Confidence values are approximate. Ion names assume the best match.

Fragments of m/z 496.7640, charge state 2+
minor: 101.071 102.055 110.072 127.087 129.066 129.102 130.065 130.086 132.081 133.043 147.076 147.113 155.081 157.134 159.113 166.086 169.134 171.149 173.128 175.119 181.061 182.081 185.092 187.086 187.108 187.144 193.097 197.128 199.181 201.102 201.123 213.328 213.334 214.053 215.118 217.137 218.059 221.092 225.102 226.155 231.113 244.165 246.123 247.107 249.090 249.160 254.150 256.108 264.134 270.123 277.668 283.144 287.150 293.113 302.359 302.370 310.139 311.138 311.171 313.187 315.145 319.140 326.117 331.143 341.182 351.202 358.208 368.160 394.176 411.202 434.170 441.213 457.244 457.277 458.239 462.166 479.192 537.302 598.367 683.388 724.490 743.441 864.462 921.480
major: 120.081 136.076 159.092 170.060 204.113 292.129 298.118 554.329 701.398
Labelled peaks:
- 101.071: a2
- 120.081: imm(F)
- 129.066: b2
- 129.102: y1-H2O
- 130.086: y1-NH3
- 136.076: imm(Y)
- 147.113: y1
- 169.134: int. PV-CO
- 193.097: int. GY-CO
- 197.128: int. PV
- 221.092: int. GY
- 226.155: y2-H2O
- 244.165: y2
- 264.134: a3
- 277.668: y5^2
- 283.144: int. YF-CO
- 292.129: b3
- 311.138: int. YF
- 311.171: int. PVN
- 341.182: y3-NH3
- 351.202: y6^2
- 358.208: y3
- 368.160: int. GYF
- 457.277: y4
- 458.239: int. FPVN
- 537.302: y5-NH3
- 554.329: y5
- 701.398: y6
- 864.462: y7
- 921.480: y8
Shortlist:
* AGYFPVNPK (99%)
Mods: none; Error: +0.7 ppm; Explained intensity: 55%; Cleavage: one end was not made by the enzyme; Order taken from the database: none

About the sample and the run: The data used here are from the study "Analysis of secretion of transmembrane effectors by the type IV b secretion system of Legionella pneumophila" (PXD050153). Derived from Legionella pneumophila. The study asks how transmembrane-domain effectors of Legionella pneumophila are secreted by the type IVb (Dot/Icm) secretion system. Bacterial crude membranes were separated on a sucrose density gradient into 12 fractions, and fractions were analysed by in-gel digestion and LC-MS/MS to profile effector localisation. Some inner membrane samples were urea-extracted before analysis. Enzyme: trypsin. Spectra were acquired by HCD fragmentation; the instrument was Q Exactive.